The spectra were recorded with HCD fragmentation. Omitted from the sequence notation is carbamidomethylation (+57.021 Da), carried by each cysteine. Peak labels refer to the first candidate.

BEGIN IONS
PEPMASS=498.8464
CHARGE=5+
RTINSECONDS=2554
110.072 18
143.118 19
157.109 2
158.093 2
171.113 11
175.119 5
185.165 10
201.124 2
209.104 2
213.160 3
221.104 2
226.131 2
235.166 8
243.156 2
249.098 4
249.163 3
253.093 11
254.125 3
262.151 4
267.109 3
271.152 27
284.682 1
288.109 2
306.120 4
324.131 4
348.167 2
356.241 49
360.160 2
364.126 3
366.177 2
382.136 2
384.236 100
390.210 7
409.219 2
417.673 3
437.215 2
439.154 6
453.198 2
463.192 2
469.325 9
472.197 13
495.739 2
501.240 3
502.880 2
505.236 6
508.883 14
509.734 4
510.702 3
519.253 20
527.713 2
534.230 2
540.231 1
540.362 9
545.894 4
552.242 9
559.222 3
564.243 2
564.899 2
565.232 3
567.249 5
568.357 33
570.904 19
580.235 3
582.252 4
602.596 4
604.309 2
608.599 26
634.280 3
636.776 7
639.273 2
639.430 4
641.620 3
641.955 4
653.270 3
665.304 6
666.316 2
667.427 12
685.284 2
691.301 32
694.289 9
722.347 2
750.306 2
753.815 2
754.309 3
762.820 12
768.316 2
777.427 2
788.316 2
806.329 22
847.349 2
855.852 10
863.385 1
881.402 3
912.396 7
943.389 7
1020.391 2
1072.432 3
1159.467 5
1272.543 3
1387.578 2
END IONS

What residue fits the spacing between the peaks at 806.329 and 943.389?
The observed gap, 137.060, agrees with the residue mass of histidine (H), 137.059.

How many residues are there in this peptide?
The peptide is 22 residues long.

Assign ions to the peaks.
y1 +R (175.119); y2 +S (262.151); y3 +Q (390.210); y4 +E (519.253); y5 +D (634.280); y6 +G (691.301); y7 +D (806.329); y8 +H (943.389); y8++ (472.197); y9 +E (1072.432); y10 +S (1159.467); y10++ (580.235); y11 +L (1272.543); y11++ (636.776); y12 +D (1387.578); y12++ (694.289); y12+++ (463.192); y13++ +H (762.820); y13+++ (508.883); y15++ +GE (855.852); y15+++ (570.904); y16++ +L (912.396); y16+++ (608.599); y17+++ +V (641.620); y18+++ +A (665.304); b2 +RN (271.152); b3 +L (384.236); b4++ +I (249.163); b5 +A (568.357); b5++ (284.682); b6 +V (667.427); y1-H2O (157.109); y1-NH3 (158.093); y4-H2O (501.240); y7-H2O (788.316); y9-H2O++ (527.713); y12-H2O++ (685.284); y13-H2O++ (753.815); y13-NH3++ (754.309); b2-NH3 (254.125); a2 (243.156); a3 (356.241); a5 (540.362); a6 (639.430); int. AV-CO (143.118); int. AV (171.113); int. VL-CO (185.165); int. LS (201.124); int. VL (213.160); int. EH-H2O (249.098); int. HD (253.093); int. EH (267.109); int. GEH-H2O (306.120); int. GEH (324.131); int. EHD-H2O (364.126); int. HDL (366.177); int. EHD (382.136); int. LGEH (437.215); int. GEHD (439.154); H immonium (110.072); y17+++ iso1 (641.955)

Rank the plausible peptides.
RNLIAVLGEHDLSEHDGDEQSR
Confidence: 99%
Next best: n/a